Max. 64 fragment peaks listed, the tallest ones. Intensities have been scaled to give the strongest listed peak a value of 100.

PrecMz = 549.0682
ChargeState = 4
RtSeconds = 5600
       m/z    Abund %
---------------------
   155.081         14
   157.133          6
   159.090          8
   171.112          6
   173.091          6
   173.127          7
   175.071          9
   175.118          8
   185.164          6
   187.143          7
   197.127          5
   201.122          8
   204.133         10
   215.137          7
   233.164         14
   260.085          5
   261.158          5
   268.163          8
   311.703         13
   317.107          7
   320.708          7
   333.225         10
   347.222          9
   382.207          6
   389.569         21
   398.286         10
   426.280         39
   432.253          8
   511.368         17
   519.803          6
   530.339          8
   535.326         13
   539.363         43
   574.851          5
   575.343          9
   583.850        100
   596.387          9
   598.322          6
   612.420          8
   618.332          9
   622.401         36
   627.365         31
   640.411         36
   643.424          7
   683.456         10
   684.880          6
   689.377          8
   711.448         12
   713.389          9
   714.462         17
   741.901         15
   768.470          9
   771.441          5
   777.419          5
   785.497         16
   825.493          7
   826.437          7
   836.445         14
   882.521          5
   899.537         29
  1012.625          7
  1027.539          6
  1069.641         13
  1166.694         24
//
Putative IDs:
#1 RIGVLTAGGDSPGLNAAIRGLGK, 99%
Molecular formula: C94H165N31O29
Monoisotopic mass: 2192.2389 Da
Bond coverage: 16 of 22
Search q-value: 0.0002
Fragment matches:
  204.133 y2
  530.339 y5
  643.424 y6
  714.462 y7
  785.497 y8
  899.537 y9
  1012.625 y10
  1069.641 y11
  535.326 y11(2+)
  1166.694 y12
  583.850 y12(2+)
  389.569 y12(3+)
  627.365 y13(2+)
  684.880 y14(2+)
  713.389 y15(2+)
  741.901 y16(2+)
  777.419 y17(2+)
  426.280 b4
  539.363 b5
  640.411 b6
  320.708 b6(2+)
  711.448 b7
  768.470 b8
  825.493 b9
  1027.539 b11
  575.343 y12-NH3(2+)
  622.401 b6-H2O
  311.703 b6-H2O(2+)
  347.222 b7-H2O(2+)
  398.286 a4
  511.368 a5
  612.420 a6
  683.456 a7
  155.081 int(PG)
  171.112 int(IG)
  173.091 int(TA)
  187.143 int(LT-CO)
  197.127 int(LT-H2O)
  215.137 int(LT)
  260.085 int(GDS)
  268.163 int(PGL)
  317.107 int(GGDS)
  382.207 int(PGLN)

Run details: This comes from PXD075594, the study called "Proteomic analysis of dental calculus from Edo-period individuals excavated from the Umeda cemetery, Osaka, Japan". Experimental condition: organism: Homo sapiens; material: dental calculus (archaeological). Proteolysis: trypsin. Instrument: Q Exactive Plus; fragmentation: HCD.